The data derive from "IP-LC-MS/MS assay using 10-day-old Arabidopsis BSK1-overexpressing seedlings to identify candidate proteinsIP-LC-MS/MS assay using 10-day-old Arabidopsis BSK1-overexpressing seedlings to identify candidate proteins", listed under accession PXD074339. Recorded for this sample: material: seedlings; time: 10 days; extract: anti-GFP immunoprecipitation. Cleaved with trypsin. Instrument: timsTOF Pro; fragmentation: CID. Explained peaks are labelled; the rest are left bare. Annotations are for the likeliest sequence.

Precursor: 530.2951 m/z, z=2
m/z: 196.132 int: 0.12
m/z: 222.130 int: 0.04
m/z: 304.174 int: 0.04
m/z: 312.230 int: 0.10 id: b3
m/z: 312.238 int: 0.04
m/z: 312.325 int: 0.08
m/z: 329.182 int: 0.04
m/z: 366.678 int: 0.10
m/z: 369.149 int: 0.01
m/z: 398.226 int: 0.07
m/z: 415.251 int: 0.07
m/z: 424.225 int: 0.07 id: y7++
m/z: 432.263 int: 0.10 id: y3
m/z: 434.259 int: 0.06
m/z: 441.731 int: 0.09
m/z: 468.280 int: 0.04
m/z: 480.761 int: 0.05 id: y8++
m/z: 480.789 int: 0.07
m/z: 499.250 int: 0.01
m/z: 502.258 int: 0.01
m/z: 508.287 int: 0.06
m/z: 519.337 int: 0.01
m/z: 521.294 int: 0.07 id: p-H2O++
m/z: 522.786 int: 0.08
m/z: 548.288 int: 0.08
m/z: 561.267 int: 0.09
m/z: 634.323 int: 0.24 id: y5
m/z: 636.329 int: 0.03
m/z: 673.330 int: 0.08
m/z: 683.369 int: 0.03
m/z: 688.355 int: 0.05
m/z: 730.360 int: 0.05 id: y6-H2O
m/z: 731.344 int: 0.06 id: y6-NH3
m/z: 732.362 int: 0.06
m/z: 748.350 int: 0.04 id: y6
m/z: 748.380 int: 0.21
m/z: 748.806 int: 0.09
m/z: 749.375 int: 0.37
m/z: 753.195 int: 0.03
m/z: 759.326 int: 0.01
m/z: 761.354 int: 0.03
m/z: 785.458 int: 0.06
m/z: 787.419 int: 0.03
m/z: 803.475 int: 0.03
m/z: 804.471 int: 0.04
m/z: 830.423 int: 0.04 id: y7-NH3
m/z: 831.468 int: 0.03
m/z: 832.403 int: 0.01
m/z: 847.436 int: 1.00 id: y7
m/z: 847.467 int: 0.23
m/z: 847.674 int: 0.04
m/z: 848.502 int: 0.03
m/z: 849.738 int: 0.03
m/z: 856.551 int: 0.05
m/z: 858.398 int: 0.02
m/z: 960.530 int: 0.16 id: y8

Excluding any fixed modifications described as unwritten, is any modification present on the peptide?
No modification to report.

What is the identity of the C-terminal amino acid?
It is arginine (R).

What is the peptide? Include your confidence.
VIVNSDKER
Probability: 99%

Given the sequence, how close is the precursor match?
Taking 530.2933 as the calculated m/z, the error equals +3.4 ppm.